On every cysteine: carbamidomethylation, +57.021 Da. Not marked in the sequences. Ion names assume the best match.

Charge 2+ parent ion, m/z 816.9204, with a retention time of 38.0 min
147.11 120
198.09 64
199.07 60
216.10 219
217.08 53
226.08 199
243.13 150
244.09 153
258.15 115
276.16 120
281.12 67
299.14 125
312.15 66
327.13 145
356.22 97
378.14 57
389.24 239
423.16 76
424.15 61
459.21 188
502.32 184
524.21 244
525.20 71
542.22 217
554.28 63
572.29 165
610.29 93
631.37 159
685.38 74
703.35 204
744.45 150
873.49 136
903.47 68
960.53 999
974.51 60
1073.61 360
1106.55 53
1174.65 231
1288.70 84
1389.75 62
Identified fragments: 147.11 -> y1, 276.16 -> y2, 389.24 -> y3, 502.32 -> y4, 631.37 -> y5, 744.45 -> y6, 873.49 -> y7, 960.53 -> y8, 1073.61 -> y9, 1174.65 -> y10, 1288.70 -> y11, 1389.75 -> y12, 244.09 -> b2, 258.15 -> y2-H2O, 226.08 -> b2-H2O, 327.13 -> b3-H2O, 542.22 -> b5-H2O, 216.10 -> a2, 199.07 -> int(SE-H2O), 217.08 -> int(SE), 243.13 -> int(EI), 356.22 -> int(IEI), 459.21 -> int(SEIE)
Assignment: ENTNTISEIEILEK - firm
Modifications: none; Theoretical neutral mass: 1631.8254 Da; Matched intensity: 73%; Bonds covered: 12 of 13; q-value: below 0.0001; Protein's organism: Flavobacterium johnsoniae; Observed mass: 1631.826 Da; Order not fixed by the main ion series: E1-N2

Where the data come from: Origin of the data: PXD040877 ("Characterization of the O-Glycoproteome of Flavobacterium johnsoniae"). Species: Flavobacterium johnsoniae UW101. Sample details: strain: UW101; extract: SDS-PAGE gel bands, trypsin digest. Proteolysis was carried out with trypsin. Run on Orbitrap Fusion Lumos.